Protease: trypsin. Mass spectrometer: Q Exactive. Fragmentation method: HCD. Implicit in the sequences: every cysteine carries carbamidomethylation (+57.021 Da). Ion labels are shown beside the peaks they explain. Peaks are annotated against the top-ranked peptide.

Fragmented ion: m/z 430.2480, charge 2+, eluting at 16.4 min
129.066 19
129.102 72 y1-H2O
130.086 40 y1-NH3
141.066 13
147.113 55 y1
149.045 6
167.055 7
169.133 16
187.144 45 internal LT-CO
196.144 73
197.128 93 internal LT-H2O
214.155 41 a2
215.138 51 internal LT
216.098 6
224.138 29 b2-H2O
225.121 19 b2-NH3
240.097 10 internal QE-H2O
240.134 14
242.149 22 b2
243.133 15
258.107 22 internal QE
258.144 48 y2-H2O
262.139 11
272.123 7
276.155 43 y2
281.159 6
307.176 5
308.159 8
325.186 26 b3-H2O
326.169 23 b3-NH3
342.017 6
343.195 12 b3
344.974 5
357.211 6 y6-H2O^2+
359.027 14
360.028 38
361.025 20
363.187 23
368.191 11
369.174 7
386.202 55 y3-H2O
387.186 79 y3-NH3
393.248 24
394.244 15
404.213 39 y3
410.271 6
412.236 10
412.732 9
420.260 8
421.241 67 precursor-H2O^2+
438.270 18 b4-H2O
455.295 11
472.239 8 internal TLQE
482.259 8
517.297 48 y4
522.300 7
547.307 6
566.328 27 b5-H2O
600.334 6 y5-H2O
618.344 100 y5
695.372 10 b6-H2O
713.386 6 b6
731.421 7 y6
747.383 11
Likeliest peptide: QLTLQEK (very strong)
Modified residues: none; Formula: C37H66N10O13; Calculated mass: 858.4811 Da; Mass error: +0.4 ppm; Cleavages seen: 6 of 6; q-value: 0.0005; Precursor neutral mass: 858.481 Da; Residues whose order the peaks leave open: none